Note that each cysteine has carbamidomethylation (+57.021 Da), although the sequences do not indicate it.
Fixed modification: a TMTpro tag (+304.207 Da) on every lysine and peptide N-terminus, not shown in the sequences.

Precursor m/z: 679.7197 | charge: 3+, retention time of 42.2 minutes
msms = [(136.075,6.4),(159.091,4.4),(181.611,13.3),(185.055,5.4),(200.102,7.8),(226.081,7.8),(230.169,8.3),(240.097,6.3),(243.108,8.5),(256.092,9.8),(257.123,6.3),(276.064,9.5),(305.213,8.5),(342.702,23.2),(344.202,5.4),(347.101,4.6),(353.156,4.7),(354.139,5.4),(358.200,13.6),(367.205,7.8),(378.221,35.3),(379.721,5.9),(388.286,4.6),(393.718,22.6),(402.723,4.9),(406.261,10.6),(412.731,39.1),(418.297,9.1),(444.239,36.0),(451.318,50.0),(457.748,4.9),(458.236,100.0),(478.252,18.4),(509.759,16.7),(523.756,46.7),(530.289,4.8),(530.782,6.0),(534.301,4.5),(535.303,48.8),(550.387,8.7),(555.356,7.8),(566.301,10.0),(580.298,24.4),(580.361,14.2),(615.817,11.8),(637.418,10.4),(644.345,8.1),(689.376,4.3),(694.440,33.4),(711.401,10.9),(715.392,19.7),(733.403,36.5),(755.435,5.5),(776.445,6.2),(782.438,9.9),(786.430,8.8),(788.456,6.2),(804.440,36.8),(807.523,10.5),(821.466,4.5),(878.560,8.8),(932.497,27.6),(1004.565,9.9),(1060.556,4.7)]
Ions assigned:
| m/z | ion |
|---|---|
| 451.32 | y1 +K |
| 550.39 | y2 +V |
| 637.42 | y3 +S |
| 694.44 | y4 +G |
| 807.52 | y5 +L |
| 878.56 | y6 +A |
| 418.30 | b1 +I |
| 555.36 | b2 +H |
| 342.70 | b3^2+ +E |
| 755.44 | b4 +A |
| 378.22 | b4^2+ |
| 458.24 | b5^2+ +C |
| 523.76 | b6^2+ +M |
| 580.30 | b7^2+ +L |
| 615.82 | b8^2+ +A |
| 305.21 | intact tag |
Ranked matches:
1) IHEACMLALGSVK, secure
Modified residues: only the fixed ones
Precursor mass error: -1.7 ppm
Bond coverage: 12 of 12
Neutral mass: 2036.137 Da

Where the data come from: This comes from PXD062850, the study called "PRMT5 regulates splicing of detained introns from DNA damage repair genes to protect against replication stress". Species of origin: Homo sapiens. Conditions of this sample: material: Merkel cell carcinoma cells. Protease for the digest: trypsin. The spectra come from Orbitrap Eclipse, and fragmentation was by HCD.